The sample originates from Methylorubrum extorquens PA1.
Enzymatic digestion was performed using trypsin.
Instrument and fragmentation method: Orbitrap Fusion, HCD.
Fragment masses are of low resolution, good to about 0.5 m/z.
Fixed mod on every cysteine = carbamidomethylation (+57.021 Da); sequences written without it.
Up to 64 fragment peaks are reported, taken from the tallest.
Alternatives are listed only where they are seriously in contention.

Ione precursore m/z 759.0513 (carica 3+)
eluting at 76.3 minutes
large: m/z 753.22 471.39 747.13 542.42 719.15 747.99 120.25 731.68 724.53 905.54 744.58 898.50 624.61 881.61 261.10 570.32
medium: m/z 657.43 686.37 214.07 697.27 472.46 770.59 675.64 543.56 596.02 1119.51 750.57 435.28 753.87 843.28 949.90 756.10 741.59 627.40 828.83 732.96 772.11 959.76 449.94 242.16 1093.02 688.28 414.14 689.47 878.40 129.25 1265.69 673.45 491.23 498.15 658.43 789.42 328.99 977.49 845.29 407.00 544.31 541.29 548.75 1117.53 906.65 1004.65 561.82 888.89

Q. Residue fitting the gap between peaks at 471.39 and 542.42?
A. Subtraction gives 71.03, which matches the residue mass of alanine (A) (71.04).

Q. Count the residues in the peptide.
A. It has 21 residues.

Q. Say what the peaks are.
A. 261.10 = y(2), 471.39 = y(4), 542.42 = y(5), 657.43 = y(6), 770.59 = y(7), 898.50 = y(8), 449.94 = y(8)²⁺, 888.89 = y(16)²⁺, 214.07 = b(2), 570.32 = b(6), 627.40 = b(7), 724.53 = b(8), 1117.53 = b(11), 129.25 = y(1)-H2O, 881.61 = y(8)-NH3, 744.58 = b(14)-H2O²⁺, 120.25 = imm(F), 472.46 = y(4) M+1, 543.56 = y(5) M+1, 658.43 = y(6) M+1

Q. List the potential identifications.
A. GRDIGAGPYDDFLQIDAPINK
Est. probability: 99%
Next best: n/a